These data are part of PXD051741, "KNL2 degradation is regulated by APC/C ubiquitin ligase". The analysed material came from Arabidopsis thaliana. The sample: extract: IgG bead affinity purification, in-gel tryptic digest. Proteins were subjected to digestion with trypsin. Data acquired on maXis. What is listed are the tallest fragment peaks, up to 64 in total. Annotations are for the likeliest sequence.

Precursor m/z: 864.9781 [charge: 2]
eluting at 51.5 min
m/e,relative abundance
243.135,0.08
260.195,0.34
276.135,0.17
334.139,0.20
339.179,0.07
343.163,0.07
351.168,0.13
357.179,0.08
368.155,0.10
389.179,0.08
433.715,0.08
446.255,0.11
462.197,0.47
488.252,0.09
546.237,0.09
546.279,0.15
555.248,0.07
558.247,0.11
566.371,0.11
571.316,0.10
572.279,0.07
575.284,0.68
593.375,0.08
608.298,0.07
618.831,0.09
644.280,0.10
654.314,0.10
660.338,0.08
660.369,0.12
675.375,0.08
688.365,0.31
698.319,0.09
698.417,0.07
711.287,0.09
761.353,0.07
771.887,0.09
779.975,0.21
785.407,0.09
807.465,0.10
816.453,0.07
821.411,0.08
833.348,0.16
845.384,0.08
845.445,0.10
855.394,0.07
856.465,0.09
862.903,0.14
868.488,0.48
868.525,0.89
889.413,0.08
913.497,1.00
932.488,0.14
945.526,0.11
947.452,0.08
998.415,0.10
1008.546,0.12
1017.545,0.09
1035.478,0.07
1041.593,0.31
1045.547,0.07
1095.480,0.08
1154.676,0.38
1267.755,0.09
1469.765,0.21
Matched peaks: 260.195 is y2 | 446.255 is y4 | 1267.755 is y11 | 698.417 is y12 2+ | 807.465 is y14 2+ | 334.139 is b3 | 462.197 is b4 | 575.284 is b5 | 688.365 is b6 | 816.453 is b7 | 913.497 is b8 | 1041.593 is b9 | 1154.676 is b10 | 1469.765 is b13 | 558.247 is b5-NH3 | 660.369 is a6 | 856.465 is p-NH3 2+ | 243.135 is int(LE) | 276.135 is int(FQ)
Best match: DAFQILKPQLEADLK, 99%
Elemental formula: C79H129N19O24
Share of listed intensity explained: 47%
Backbone bonds with an ion: 11 of 14
Measured neutral mass: 1727.942 Da
Order taken from the database: A2-F3, A12-D13, L14-K15